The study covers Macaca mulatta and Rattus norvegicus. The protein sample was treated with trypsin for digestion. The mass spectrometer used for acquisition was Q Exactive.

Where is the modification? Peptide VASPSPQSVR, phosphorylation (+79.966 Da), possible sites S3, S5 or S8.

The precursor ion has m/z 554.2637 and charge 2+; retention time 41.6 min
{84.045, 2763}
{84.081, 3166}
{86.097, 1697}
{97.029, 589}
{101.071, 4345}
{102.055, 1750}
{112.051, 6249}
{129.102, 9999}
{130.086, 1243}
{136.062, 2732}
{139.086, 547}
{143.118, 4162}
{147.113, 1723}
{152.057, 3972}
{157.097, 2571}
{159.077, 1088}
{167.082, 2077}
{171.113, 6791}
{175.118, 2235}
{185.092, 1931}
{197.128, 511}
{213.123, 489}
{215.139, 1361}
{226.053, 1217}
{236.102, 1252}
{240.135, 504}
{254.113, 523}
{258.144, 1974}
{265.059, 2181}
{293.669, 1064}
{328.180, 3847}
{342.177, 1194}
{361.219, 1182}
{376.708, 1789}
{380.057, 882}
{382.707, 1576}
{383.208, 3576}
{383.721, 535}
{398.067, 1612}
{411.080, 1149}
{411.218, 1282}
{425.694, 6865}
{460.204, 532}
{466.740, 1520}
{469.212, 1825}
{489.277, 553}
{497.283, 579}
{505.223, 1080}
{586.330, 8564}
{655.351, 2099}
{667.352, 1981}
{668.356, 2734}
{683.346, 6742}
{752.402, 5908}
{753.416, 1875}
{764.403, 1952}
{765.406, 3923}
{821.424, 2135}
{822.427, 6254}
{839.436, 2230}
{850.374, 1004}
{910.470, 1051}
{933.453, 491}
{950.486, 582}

With the modification on S5 there is a fit to b3 at 258.144, y7++ at 425.694 and y7 at 850.374; with it on S3 there is not. S5 accounts for y5++ at 293.669, y3 at 361.219 and y5 at 586.330, which S8 cannot do. The modification resides on S5; written in full, VASPS(+79.97)PQSVR.

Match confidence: 99%
Peak labels:
| m/z | ion |
|---|---|
| 84.045 | imm Q-NH3 |
| 101.071 | imm Q |
| 143.118 | a2 |
| 171.113 | b2 |
| 175.118 | y1 |
| 240.135 | b3-H2O |
| 258.144 | b3 |
| 293.669 | y5++ |
| 328.180 | y6-H3PO4++ |
| 361.219 | y3 |
| 376.708 | y7-H3PO4++ |
| 425.694 | y7++ |
| 460.204 | y8-H2O++ |
| 469.212 | y8++ |
| 489.277 | y4 |
| 586.330 | y5 |
| 655.351 | y6-H3PO4 |
| 752.402 | y7-H3PO4 |
| 839.436 | y8-H3PO4 |
| 850.374 | y7 |
| 910.470 | y9-H3PO4 |